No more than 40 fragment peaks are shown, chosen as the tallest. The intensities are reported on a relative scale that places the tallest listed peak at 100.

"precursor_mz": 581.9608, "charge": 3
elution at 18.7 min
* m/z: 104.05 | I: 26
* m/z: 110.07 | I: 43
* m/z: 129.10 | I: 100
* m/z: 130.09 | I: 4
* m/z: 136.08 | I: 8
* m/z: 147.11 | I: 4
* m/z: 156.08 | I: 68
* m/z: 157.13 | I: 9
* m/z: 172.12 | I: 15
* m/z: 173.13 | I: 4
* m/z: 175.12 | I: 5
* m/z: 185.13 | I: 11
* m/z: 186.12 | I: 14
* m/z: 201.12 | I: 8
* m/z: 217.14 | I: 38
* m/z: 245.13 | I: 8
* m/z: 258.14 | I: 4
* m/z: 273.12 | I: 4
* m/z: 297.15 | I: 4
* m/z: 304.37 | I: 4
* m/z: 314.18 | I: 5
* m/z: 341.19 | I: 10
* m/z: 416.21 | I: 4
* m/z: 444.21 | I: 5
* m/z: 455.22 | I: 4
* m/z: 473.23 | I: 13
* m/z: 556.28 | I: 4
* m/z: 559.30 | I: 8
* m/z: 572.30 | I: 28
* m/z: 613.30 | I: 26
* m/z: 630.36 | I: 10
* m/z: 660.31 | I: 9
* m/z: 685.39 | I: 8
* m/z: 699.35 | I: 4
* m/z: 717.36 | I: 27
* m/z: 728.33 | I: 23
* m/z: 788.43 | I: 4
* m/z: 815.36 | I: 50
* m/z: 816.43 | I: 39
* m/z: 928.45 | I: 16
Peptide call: MLKGETGVLSDGSQGKH 0.99
Mass error: -0.9 ppm | Intensity explained: 63% | Backbone bonds with an ion: 9 of 16 | Measured neutral mass: 1742.861 Da | Residues whose order the peaks leave open: M1-L2, K3-G7, S13-Q14, G15-K16
Annotated peaks: 156.08: y1, 341.19: y3, 556.28: y5, 613.30: y6, 728.33: y7, 815.36: y8, 928.45: y9, 245.13: b2, 717.36: b7, 816.43: b8, 699.35: b7-H2O, 217.14: a2, 788.43: a8, 173.13: internal-LS-CO, 186.12: internal-KG, 201.12: internal-LS, 258.14: internal-TGV, 273.12: internal-GSQ, 314.18: internal-QGK, 416.21: internal-KGET, 104.05: immonium M, 110.07: immonium H

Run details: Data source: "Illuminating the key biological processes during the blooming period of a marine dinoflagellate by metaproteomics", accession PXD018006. The specimen is from Prorocentrum donghaiense. The sample: material: cells (field phytoplankton); setting: coastal sea, dinoflagellate bloom area; extract: tryptic peptides, high-pH reversed-phase fraction. Protease used: trypsin. The peptide ions were fragmented by HCD; the mass spectrometer was Q Exactive HF.